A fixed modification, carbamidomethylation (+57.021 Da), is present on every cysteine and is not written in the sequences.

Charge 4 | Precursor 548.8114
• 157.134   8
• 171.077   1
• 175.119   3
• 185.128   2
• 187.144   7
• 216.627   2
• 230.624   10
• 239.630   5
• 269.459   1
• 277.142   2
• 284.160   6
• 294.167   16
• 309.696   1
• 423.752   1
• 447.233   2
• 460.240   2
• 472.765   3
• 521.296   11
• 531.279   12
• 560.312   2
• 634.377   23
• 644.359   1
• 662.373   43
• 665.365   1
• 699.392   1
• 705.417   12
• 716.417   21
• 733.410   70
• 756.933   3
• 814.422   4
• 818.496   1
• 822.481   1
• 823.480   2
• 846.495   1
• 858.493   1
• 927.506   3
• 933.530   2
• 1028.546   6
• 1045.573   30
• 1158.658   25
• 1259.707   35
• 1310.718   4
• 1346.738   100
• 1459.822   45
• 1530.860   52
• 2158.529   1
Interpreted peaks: {"157.134": "int(AI-CO)", "175.119": "y1", "185.128": "int(AI)", "230.624": "b4-H2O 2+", "239.630": "b4 2+", "277.142": "b2-NH3", "294.167": "b2", "423.752": "b8 2+", "447.233": "y4", "460.240": "b4-H2O", "472.765": "y8 2+", "531.279": "b5-H2O", "560.312": "y5", "634.377": "a6", "644.359": "b6-H2O", "662.373": "b6", "665.365": "y12-NH3 2+", "699.392": "y6-NH3", "705.417": "a7", "716.417": "y6", "733.410": "b7", "756.933": "y14-H2O 2+", "814.422": "y7-NH3", "818.496": "a8", "822.481": "y15 2+", "846.495": "b8", "927.506": "y8-NH3", "933.530": "b9", "1028.546": "y9-NH3", "1045.573": "y9", "1158.658": "y10", "1259.707": "y11", "1346.738": "y12", "1459.822": "y13", "1530.860": "y14"}
Call: RHPSAIALSTITLDRITNGR
Est. probability: 99%
Modifications: none
Formula: C93H162N32O29
Monoisotopic mass: 2191.2185 Da
Error: -0.9 ppm
Intensity explained: 94%
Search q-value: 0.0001
Order taken from the database: R1-H2, P3-S4, L13-D14, T17-G19

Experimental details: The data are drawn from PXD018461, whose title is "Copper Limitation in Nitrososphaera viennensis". Biological source: Nitrososphaera viennensis EN76. The proteins had been digested by trypsin. Acquisition was done on Q Exactive Plus. Processing: isotope clusters collapsed and converted to charge 1; other peaks left as measured.